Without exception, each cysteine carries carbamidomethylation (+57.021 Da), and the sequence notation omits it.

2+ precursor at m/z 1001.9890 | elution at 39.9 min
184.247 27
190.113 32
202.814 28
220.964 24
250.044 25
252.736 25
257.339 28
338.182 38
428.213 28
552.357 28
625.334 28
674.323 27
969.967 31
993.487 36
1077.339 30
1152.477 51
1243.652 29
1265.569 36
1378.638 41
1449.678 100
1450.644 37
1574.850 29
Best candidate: NPDKVAIIYEADEPSEGR
Reliability: 90%
Modified residues: none | Formula: C86H135N23O32 | Calculated monoisotopic mass: 2001.9643 Da | Intensity explained: 42% | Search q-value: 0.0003 | Protein match: Acetyl-coenzyme A synthetase (ASPBRDRAFT_43884, A0A1L9UH34) | Species: Aspergillus brasiliensis | Order not fixed by the main ion series: N1-V5, Y9-D12, E13-R18
Marked peaks:
625.33 b6
674.32 y6
993.49 prec-NH3++
1152.48 y10
1265.57 y11
1378.64 y12
1449.68 y13

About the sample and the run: Species sampled: Aspergillus brasiliensis CBS 101740. Sample conditions: strain: CBS 101740; material: conidia; treatment: pulsed light; dose: 1.24 J/cm2. Proteolytic enzyme: trypsin. MS used: Q Exactive HF.